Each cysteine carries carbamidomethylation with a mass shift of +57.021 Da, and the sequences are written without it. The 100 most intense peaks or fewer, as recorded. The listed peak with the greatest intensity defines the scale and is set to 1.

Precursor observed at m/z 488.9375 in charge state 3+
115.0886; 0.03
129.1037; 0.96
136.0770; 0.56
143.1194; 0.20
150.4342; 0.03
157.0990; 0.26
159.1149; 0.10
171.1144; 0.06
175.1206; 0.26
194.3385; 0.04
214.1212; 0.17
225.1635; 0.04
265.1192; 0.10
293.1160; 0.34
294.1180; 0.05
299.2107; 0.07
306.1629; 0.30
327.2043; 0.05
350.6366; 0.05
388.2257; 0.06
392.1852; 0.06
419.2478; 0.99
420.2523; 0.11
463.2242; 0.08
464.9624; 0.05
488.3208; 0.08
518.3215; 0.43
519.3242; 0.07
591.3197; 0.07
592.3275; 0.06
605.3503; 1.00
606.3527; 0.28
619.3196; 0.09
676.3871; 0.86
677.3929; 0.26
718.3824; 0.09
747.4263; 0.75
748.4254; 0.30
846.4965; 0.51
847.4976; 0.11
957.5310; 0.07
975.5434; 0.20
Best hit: GVGLYEVAASVIMR, 99%
Mods: none | Error: +6.8 ppm | Source protein: Butyrophilin subfamily 3 member A2 (BTN3A2, P78410) | Species: Homo sapiens | Residues the ladder does not order: G1-V2
Annotation:
| m/z | ion |
|---|---|
| 175.1206 | y1 |
| 306.1629 | y2 |
| 419.2478 | y3 |
| 518.3215 | y4 |
| 605.3503 | y5 |
| 676.3871 | y6 |
| 747.4263 | y7 |
| 846.4965 | y8 |
| 975.5434 | y9 |
| 157.0990 | b2 |
| 214.1212 | b3 |
| 327.2043 | b4 |
| 619.3196 | b6 |
| 718.3824 | b7 |
| 957.5310 | y9-H2O |
| 129.1037 | a2 |
| 299.2107 | a4 |
| 591.3197 | a6 |
| 143.1194 | int GL-CO |
| 171.1144 | int GL |
| 265.1192 | int YE-CO |
| 293.1160 | int YE |
| 392.1852 | int YEV |
| 463.2242 | int GLYE |
| 136.0770 | imm. Y |
| 294.1180 | int YE M+1 |
| 420.2523 | y3 M+1 |
| 519.3242 | y4 M+1 |
| 606.3527 | y5 M+1 |
| 677.3929 | y6 M+1 |
| 748.4254 | y7 M+1 |
| 847.4976 | y8 M+1 |

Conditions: The origin of the sample is Homo sapiens. The technique used to fragment the peptides was HCD.